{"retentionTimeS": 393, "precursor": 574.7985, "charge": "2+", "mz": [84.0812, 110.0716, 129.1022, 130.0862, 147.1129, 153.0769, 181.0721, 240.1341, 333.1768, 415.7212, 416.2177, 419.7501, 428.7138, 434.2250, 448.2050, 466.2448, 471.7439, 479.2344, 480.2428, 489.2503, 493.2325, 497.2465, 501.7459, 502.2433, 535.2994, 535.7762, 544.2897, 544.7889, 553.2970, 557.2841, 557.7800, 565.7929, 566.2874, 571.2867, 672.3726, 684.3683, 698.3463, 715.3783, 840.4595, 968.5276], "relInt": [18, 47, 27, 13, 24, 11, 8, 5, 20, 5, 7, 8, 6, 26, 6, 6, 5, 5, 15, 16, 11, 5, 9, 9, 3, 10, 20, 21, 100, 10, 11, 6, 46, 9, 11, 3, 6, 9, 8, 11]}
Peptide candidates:
1. (carb)-HQRIHTGEK - 70%
2. (carb)-HQRLHTGEK - 30%
Leucine and isoleucine cannot be told apart here.
Peak identities, taking the likeliest candidate:
mz,ion
147.11,y1
333.18,y3
434.23,y4
571.29,y5
684.37,y6
968.53,y8
181.07,b1
715.38,b5
501.75,b8++
129.10,y1-H2O
130.09,y1-NH3
416.22,y4-H2O
448.21,b3-NH3
698.35,b5-NH3
428.71,b7-NH3++
493.23,b8-NH3++
153.08,a1
565.79,p-H2O++
566.29,p-NH3++
84.08,K-NH3 immonium
110.07,H immonium
502.24,b8++ 13C

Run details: The sample originates from Homo sapiens. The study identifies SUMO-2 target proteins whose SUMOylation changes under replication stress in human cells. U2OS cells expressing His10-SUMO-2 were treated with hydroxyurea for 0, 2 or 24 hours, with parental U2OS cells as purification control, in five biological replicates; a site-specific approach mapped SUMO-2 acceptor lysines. The data were collected using HCD fragmentation.